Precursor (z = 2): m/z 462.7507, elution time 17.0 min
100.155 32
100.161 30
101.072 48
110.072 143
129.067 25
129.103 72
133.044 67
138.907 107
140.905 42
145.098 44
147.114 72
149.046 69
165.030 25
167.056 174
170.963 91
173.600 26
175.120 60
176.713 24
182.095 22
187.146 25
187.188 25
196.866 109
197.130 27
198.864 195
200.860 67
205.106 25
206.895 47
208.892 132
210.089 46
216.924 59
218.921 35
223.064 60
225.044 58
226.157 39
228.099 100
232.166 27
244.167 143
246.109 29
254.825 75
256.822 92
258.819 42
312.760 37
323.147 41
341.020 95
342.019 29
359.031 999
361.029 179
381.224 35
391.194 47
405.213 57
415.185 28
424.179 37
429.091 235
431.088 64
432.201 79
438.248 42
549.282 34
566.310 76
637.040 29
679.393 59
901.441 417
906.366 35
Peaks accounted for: y1 +K (147.114) | y2 +P (244.167) | y3 +H (381.224) | y4 +G (438.248) | y5 +Q (566.310) | y6 +L (679.393) | b3 +GST (246.109) | y1-H2O (129.103) | y2-H2O (226.157) | y5-NH3 (549.282) | b3-H2O (228.099) | Imm-Q (101.072) | Imm-H (110.072)
Peptide: GSTLQGHPK
Est. probability: 90%
Molecular formula: C39H65N13O13; Theoretical neutral mass: 923.4825 Da; Mass error: +4.7 ppm; Bonds covered: 6 of 8; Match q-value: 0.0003; Protein's organism: Candida albicans; Stretches of unproven order: G1-T3

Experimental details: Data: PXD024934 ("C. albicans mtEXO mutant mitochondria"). Species of origin: Candida albicans. Recorded for this sample: material: isolated mitochondria; extract: FASP trypsin digest. For digestion, trypsin was used. Spectra from LTQ Orbitrap Elite, fragmentation method HCD.